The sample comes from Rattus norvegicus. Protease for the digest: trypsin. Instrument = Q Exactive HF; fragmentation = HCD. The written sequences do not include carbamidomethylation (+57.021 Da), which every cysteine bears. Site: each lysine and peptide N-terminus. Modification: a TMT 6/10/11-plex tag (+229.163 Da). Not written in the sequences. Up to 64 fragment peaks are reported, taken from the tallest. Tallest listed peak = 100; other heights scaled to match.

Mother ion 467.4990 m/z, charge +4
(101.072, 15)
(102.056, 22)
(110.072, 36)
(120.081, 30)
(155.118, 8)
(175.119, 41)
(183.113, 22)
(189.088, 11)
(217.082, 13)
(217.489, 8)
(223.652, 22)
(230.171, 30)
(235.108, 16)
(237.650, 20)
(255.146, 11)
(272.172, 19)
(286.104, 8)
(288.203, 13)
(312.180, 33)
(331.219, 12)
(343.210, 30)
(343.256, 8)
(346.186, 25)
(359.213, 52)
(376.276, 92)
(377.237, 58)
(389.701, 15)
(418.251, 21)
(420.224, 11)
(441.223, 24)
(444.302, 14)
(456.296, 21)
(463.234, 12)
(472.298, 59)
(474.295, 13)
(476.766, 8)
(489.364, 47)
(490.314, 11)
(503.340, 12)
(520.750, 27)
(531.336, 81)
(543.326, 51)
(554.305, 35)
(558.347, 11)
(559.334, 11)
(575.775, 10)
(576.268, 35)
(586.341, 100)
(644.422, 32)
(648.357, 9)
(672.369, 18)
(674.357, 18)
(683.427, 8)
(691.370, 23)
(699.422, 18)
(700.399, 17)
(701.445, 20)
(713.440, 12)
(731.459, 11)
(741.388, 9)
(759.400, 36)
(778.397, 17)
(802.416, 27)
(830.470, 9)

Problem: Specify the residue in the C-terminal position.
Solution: Arginine, R.

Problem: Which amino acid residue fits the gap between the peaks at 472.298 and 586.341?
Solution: The gap is 114.043, which matches asparagine (N), residue mass 114.043.

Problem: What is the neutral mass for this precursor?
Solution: Result 1865.967 Da; calc: (m/z − 1.00728) × 4.

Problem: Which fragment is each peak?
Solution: 586.341 b3, 472.298 b2, 359.213 b1, 175.119 y1, 110.072 imm H, 576.268 y9-NH3^2+, 554.305 y4, 312.180 y2, 230.171 tag ion, 120.081 imm F, 520.750 y8^2+, 346.186 y5^2+, 441.223 y3, 691.370 y5, 102.056 imm E, 699.422 b4, 778.397 y6, 235.108 internal-FS, 101.072 imm Q, 389.701 y6^2+, 444.302 a2, 463.234 y7^2+, 331.219 a1, 558.347 a3, 575.775 y9-H2O^2+

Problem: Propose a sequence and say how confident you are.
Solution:
  ELNLQDFSHLEHR (confident)